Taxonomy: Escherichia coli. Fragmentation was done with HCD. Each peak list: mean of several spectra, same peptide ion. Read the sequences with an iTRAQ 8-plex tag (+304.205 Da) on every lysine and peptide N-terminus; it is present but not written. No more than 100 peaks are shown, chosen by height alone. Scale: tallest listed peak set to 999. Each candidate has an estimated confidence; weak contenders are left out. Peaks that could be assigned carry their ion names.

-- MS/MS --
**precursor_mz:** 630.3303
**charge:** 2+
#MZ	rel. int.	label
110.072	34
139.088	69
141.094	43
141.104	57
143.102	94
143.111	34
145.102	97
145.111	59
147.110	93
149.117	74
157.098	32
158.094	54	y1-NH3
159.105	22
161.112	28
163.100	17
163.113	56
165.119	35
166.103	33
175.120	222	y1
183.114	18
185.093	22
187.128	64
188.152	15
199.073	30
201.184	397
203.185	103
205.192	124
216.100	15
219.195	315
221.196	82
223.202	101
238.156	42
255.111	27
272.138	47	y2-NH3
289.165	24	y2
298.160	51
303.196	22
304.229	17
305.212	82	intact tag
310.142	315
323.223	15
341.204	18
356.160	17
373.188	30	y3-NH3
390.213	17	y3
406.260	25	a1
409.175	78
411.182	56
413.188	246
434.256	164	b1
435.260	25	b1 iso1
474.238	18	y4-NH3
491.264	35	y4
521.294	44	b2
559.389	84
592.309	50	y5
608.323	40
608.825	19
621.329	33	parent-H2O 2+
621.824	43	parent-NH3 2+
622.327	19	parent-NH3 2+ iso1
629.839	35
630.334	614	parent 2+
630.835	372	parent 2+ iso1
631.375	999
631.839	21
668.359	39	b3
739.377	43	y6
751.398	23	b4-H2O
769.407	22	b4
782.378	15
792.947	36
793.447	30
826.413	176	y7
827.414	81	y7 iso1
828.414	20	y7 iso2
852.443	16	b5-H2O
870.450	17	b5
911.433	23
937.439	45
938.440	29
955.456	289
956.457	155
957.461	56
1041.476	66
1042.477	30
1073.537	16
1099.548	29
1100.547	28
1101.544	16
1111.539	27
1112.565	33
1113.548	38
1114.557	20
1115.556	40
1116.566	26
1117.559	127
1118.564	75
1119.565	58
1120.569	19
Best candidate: ESFTTTNR
Estimated probability: 99%
Alternatives: none close
PTMs: only the fixed ones | Formula: C46[13C]7H86N15[15N]O19 | Explained intensity: 30% | Cleavages seen: 7 of 7 | Protein's organism: Escherichia coli